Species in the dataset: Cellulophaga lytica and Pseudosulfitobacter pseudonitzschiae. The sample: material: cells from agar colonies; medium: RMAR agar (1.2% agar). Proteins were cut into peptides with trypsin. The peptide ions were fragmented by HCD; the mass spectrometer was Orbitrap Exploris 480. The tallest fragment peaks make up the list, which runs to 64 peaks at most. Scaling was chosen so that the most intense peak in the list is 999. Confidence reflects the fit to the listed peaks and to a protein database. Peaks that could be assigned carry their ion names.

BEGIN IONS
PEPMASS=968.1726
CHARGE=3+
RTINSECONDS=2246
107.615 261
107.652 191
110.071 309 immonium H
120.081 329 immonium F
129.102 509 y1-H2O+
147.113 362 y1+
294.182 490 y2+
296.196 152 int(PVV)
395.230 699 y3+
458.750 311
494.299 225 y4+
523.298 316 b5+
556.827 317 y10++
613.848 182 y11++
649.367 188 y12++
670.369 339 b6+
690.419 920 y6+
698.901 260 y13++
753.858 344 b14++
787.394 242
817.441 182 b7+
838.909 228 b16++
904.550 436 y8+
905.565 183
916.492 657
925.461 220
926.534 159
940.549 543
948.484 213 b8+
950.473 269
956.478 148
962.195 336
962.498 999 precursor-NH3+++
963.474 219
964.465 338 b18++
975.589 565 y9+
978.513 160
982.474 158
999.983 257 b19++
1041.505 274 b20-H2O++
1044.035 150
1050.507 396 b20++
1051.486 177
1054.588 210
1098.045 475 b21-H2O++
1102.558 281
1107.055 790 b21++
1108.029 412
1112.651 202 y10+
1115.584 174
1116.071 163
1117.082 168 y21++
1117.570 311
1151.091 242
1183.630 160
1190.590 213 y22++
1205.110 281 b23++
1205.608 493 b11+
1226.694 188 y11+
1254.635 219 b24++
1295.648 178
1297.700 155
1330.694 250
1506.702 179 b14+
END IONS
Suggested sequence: KGLSHFFMGSIGEDVANHATIPVVTFK
Probability correct: 99%
Elemental formula: C133H204N34O37S
Share of listed intensity explained: 65%
Protein match: UspA domain-containing protein (Celly_2212, F0RFQ8)
Location: 245-271
Protein's organism: Cellulophaga lytica
Precursor neutral mass: 2901.496 Da
Order not fixed by the main ion series: K1-H5, G9-I11, G12-D14, P22-V23